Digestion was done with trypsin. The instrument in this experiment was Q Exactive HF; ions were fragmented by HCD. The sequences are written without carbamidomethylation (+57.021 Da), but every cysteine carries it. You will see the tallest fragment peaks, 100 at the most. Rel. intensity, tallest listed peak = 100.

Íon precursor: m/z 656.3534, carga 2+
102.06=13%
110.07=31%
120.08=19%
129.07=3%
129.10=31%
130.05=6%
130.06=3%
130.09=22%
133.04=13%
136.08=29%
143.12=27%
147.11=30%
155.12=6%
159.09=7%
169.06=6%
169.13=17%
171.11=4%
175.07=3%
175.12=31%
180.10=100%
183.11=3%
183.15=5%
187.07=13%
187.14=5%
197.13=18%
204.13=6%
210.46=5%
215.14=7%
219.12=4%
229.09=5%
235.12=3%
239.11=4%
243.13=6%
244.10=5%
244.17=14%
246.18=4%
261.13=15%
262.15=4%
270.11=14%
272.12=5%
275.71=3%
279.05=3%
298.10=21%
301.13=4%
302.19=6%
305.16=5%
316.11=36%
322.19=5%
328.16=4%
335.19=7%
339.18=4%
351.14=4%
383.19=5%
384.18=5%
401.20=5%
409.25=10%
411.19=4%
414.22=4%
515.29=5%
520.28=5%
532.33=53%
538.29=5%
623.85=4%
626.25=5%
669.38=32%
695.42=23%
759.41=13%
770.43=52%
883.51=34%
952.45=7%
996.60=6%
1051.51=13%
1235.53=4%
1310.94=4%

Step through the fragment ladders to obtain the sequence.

Neutral precursor mass: 1310.692 Da, from m/z 656.3534 at charge 2+.

Series: y; read from: C-terminus; start: water plus a proton (19.018):
y1 175.12: +156.10 = R
y2 322.19: +147.07 = F
y4 532.33: +210.14 = a gap that fits L/I + P (order open)
y5 669.38: +137.05 = H
y6 770.43: +101.05 = T
y7 883.51: +113.08 = L/I
y8 996.60: +113.09 = L/I
Step from the last y ion to MH+: 315.10 = an unassigned stretch

b ladder from the N-terminus, baseline proton = 1.007:
b 187.07: +186.06 = a gap that fits W, or A + D, or E + G (order open)
b 316.11: +129.04 = E

That gives [186.06 Da]ELLTH[210.14 Da]FR; these steps do not settle the rest. Any L could be I.

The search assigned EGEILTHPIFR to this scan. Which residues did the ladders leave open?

186.06: EG, 186.064 by calculation
210.14: PI, 210.137 by calculation
Its calculated mass is 1310.698 Da, and the precursor gives 1310.692.

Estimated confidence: fairly confident, 90%
Peak annotations: y1 +R 175.12; y2 +F 322.19; y4 +PI 532.33; y5 +H 669.38; y5 2+ 335.19; y6 +T 770.43; y7 +L 883.51; y8 +I 996.60; b2 +EG 187.07; b3 +E 316.11; y2-NH3 305.16; y4-NH3 515.29; b2-H2O 169.06; b3-H2O 298.10; b4-H2O 411.19; a1 102.06; imm H 110.07; imm F 120.08